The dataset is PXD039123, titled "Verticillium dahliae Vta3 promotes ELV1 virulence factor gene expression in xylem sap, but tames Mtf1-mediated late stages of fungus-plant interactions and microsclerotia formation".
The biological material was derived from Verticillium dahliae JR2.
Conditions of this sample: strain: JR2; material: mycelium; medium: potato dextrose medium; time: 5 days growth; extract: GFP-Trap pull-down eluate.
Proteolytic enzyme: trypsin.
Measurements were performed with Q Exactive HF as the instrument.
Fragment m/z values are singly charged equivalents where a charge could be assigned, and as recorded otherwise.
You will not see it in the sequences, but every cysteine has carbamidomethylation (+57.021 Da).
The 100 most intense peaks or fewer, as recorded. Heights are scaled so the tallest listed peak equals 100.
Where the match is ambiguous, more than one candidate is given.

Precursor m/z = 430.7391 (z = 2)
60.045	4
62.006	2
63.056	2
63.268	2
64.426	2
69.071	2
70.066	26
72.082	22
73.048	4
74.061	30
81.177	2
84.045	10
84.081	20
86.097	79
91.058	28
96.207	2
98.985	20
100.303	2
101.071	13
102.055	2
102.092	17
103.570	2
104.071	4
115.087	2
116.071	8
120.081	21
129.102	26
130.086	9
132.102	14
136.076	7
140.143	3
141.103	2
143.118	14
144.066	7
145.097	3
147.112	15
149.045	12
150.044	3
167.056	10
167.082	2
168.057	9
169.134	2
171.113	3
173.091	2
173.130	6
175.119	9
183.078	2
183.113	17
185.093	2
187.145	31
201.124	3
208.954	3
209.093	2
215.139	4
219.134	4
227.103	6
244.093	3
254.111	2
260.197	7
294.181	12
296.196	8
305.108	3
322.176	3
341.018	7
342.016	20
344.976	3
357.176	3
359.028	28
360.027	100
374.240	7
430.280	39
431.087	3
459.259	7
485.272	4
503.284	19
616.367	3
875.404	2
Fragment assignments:
147.112: y1 +K
260.197: y2 +L
374.240: y3 +N
503.284: y4 +E
616.367: y5 +I
144.066: b1 +(ac)-T
129.102: y1-H2O
130.086: y1-NH3
485.272: y4-H2O
227.103: b2-H2O
116.071: a1
357.176: internal-IEN
74.061: immonium T
84.045: immonium E-H2O
84.081: immonium K-NH3
86.097: immonium L/I
102.055: immonium E
Interpretation: (ac)-TTIENLK [0.99]
Error: -1.7 ppm; Protein match: SUI1 domain-containing protein (BJF96_g7749, A0A2J8DQK0); Position in protein: 2-8; Residues the ladder does not order: none